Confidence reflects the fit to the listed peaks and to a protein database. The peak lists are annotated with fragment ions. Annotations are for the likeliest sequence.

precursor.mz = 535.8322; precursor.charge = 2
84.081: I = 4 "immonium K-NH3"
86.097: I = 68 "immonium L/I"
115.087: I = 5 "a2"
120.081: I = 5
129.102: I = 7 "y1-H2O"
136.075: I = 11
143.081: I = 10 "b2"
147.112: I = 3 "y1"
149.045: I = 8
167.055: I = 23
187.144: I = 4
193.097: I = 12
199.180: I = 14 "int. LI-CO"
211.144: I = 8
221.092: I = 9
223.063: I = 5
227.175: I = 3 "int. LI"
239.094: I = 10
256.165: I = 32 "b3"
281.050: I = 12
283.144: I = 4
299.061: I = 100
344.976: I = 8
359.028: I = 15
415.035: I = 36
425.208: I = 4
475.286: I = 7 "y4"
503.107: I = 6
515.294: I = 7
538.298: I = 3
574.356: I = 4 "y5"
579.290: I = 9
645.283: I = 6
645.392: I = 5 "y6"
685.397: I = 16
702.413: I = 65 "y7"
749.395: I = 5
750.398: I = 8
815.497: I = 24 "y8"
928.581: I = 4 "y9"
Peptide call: AALIGAVNTIK (99%)
PTMs: none; Formula: C48H87N13O14; Protein: Shikimate dehydrogenase (SAMN05444388_105337, A0A1M5PDT7); Protein positions: 84-94; Organism: Flavobacterium johnsoniae; Neutral mass: 1069.650 Da

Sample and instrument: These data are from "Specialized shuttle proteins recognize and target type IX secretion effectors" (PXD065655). Sample origin: Flavobacterium johnsoniae. Conditions of this sample: strain: CJ1827 (streptomycin-resistant derivative of ATCC 17061); material: cell lysate; medium: Casitone Yeast Extract (CYE); extract: anti-GFP co-immunoprecipitation after DSSO cross-linking. Enzyme: trypsin. Acquired on Q Exactive Plus. These are deconvoluted peaks, so an ion of higher charge, the precursor included, can appear at its 1+ m/z.